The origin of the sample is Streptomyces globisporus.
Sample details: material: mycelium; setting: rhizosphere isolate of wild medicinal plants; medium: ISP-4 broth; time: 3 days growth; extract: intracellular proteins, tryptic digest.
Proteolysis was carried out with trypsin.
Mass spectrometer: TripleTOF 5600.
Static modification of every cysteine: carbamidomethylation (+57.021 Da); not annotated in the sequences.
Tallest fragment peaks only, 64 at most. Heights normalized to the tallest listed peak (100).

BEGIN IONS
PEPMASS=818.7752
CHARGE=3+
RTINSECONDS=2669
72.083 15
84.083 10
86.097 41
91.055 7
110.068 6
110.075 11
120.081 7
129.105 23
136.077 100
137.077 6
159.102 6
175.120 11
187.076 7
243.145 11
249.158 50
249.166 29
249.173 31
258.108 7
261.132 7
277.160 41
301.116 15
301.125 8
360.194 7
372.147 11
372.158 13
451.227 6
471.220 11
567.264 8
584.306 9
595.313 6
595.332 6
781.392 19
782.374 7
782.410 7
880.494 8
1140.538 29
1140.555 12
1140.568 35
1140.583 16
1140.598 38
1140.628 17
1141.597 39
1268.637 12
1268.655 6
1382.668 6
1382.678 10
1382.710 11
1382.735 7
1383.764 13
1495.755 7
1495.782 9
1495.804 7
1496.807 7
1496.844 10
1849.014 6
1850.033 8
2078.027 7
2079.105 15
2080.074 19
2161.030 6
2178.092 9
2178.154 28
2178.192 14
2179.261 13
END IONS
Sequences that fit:
- YLVNDAAVLLNKPYVWGSIYR | 99%
Calculated mass: 2453.3107 Da | Intensity explained: 46% | Bonds covered: 10 of 20 | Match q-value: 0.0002 | From protein: Probable adenylyltransferase/sulfurtransferase MoeZ (moeZ, A0A2U8NL59) | Taxon: Streptomyces globisporus | Neutral mass: 2453.304 Da | Residues whose order the peaks leave open: Y1-L2, N4-D5, A6-L9, P13-V15, G17-Y20
Annotation:
ion	m/z
y1	175.120
y5	595.313
y6	781.392
y9	1140.583
y10	1268.655
y11	1382.710
y12	1495.804
y16	1850.033
y18	2079.105
y19	2178.154
b2	277.160
b20++	1140.598
a2	249.158
int. NK	243.145
int. DAA	258.108
int. NDAA	372.147
imm V	72.083
imm L/I	86.097
imm Y	136.077
y12 iso1	1496.807